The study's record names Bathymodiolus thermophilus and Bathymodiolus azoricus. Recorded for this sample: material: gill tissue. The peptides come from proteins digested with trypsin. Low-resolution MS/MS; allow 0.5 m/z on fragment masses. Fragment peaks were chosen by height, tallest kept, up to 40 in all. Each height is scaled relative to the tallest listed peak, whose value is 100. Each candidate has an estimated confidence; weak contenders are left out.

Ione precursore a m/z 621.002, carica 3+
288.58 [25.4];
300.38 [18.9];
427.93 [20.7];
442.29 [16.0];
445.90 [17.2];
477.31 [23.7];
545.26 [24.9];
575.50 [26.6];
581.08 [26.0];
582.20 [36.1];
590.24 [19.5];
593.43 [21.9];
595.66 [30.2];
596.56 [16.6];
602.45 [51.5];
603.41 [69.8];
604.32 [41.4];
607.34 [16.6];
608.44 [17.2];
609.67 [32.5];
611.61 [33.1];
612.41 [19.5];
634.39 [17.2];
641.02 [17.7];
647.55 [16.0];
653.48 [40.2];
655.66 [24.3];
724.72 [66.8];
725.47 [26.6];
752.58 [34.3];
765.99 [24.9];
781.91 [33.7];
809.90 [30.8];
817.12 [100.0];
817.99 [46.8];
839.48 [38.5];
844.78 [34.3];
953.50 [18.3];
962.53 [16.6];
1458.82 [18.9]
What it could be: {"DIANPLATILSVAM[Oxidation]M[Oxidation]LR": "high, 90%", "DLANPLATILSVAM[Oxidation]M[Oxidation]LR": "very low, 10%"}
Molecular formula: C80H141N21O25S2
Theoretical neutral mass: 1859.9849 Da
Matched intensity: 34%
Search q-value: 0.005
Order not shown by the fragments: D1-I2, P5-L10, L16-R17
Fragment matches (first sequence):
288.58 [25.4] <y2>;
300.38 [18.9] <b3>;
427.93 [20.7] <?>;
442.29 [16.0] <?>;
445.90 [17.2] <?>;
477.31 [23.7] <?>;
545.26 [24.9] <?>;
575.50 [26.6] <?>;
581.08 [26.0] <?>;
582.20 [36.1] <y4>;
590.24 [19.5] <?>;
593.43 [21.9] <?>;
595.66 [30.2] <?>;
596.56 [16.6] <?>;
602.45 [51.5] <?>;
603.41 [69.8] <?>;
604.32 [41.4] <?>;
607.34 [16.6] <b6-NH3>;
608.44 [17.2] <?>;
609.67 [32.5] <?>;
611.61 [33.1] <?>;
612.41 [19.5] <?>;
634.39 [17.2] <?>;
641.02 [17.7] <?>;
647.55 [16.0] <?>;
653.48 [40.2] <y5>;
655.66 [24.3] <?>;
724.72 [66.8] <y13++>;
725.47 [26.6] <?>;
752.58 [34.3] <y6>;
765.99 [24.9] <?>;
781.91 [33.7] <y14++>;
809.90 [30.8] <?>;
817.12 [100.0] <y15++>;
817.99 [46.8] <?>;
839.48 [38.5] <y7>;
844.78 [34.3] <?>;
953.50 [18.3] <?>;
962.53 [16.6] <?>;
1458.82 [18.9] <?>